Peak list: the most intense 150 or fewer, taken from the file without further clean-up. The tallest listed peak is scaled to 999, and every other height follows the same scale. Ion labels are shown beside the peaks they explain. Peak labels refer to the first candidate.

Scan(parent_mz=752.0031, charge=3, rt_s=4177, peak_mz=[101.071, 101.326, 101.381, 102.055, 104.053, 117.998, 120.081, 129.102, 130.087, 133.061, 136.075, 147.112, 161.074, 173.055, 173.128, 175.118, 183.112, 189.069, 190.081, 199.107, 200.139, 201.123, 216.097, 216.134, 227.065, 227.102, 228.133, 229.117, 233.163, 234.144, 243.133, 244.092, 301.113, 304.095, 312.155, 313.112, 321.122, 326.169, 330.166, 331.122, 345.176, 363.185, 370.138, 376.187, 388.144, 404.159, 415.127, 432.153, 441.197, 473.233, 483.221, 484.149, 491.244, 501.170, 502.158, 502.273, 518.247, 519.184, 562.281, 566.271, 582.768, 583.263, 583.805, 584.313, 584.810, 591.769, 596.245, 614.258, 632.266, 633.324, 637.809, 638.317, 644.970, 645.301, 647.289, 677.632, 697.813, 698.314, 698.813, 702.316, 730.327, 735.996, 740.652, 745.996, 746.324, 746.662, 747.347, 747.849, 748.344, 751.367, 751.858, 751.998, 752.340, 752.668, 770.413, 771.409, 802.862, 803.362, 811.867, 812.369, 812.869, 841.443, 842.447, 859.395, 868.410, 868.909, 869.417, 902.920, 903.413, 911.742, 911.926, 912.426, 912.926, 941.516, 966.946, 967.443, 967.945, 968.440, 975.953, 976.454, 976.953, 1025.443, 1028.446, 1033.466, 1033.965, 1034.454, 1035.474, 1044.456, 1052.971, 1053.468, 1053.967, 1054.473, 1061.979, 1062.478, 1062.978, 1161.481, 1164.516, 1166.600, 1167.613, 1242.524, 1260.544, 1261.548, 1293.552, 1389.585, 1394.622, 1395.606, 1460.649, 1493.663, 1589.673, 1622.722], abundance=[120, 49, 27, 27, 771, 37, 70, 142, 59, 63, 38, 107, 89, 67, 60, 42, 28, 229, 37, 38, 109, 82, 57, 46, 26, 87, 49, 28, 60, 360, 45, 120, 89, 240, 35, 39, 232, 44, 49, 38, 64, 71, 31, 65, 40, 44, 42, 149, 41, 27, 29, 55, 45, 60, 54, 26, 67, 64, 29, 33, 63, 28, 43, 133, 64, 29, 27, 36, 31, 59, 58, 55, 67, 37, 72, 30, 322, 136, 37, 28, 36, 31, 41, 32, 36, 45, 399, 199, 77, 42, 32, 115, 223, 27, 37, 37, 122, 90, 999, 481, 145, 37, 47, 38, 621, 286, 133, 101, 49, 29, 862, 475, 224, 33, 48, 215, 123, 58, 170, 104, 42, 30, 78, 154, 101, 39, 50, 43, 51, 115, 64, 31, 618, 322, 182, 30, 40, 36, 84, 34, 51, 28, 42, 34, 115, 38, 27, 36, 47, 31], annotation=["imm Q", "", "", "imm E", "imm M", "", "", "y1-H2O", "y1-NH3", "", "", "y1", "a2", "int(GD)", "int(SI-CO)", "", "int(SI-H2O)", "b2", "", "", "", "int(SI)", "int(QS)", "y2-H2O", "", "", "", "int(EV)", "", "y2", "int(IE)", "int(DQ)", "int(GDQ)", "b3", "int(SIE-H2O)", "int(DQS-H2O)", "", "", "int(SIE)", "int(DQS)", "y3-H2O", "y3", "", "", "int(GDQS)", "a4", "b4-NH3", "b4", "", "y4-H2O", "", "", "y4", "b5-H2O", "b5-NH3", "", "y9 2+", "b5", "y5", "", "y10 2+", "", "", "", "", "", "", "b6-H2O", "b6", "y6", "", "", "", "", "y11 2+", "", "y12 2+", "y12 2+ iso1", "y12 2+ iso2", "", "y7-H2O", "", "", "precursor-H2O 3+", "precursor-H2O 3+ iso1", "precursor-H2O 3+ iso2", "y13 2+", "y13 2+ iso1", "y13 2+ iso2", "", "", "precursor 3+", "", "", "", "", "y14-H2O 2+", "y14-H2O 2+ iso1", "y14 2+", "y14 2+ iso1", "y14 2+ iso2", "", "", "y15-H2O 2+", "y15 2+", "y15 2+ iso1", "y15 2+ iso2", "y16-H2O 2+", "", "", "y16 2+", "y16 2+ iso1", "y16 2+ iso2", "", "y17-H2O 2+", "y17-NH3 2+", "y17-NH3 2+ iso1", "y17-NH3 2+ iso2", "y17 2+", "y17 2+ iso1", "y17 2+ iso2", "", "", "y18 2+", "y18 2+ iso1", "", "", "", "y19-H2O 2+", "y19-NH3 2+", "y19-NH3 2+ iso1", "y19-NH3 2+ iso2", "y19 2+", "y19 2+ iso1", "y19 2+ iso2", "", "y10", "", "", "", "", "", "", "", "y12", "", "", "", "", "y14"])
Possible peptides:
- MGDQSIEVTEEMRDAAQESK [99%]
Modifications: none; Elemental formula: C89H148N26O38S2; Matched intensity: 79%; Order not fixed by the main ion series: M12-D14

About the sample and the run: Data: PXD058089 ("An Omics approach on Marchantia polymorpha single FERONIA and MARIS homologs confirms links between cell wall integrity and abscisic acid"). In terms of species, the sample is from Marchantia polymorpha. The sample: run type: fraction series; material: thallus with rhizoids; pooled conditions: Tak-1, Tak-2, Mpfer-1, Mpmri-1; extract: strong cation exchange fractionation; fraction: SCX fraction 6. The peptides result from digestion with trypsin. Measured on Q Exactive Plus (HCD).